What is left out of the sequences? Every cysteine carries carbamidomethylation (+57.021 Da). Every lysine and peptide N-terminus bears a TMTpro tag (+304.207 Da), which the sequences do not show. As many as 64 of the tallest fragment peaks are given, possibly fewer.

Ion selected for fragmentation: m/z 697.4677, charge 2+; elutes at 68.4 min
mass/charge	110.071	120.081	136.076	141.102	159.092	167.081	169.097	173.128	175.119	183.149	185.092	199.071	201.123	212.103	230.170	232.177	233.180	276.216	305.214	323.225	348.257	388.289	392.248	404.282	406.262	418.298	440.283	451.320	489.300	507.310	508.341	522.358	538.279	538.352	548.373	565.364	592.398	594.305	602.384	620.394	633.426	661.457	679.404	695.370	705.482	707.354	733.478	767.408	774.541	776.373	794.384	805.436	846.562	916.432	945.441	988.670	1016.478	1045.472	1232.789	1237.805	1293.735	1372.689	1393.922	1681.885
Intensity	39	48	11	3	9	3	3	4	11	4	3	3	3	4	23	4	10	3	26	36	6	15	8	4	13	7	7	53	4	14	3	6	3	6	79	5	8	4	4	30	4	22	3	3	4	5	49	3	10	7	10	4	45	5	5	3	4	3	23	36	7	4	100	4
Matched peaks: y1 = 451.320 | y2 = 548.373 | y3 = 661.457 | y4 = 774.541 | y6 = 988.670 | b1 = 406.262 | b2 = 507.310 | b3 = 620.394 | b4 = 733.478 | b5 = 846.562 | b2-H2O = 489.300 | b3-H2O = 602.384 | a3 = 592.398 | a4 = 705.482 | precursor = 1393.922 | cleaved tag = 305.214
Peptide candidates:
- TTIILPK, probability 85%
- TTLILPK, probability 15%
Modified residues: only the fixed ones
Chemical formula: C53[13C]14H118N10[15N]4O16
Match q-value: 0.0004
Measured neutral mass: 1392.921 Da
Residues whose order the peaks leave open: none

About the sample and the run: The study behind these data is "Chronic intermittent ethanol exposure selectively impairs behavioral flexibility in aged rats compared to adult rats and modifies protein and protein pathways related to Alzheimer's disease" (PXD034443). Sample origin: Rattus norvegicus. Sample conditions: material: hippocampus; time: young adult (8 weeks old at start); tmt mix: ethanol gavage and water gavage rats; fraction: 18. The digesting enzyme was trypsin. Instrument for these spectra: Q Exactive HF.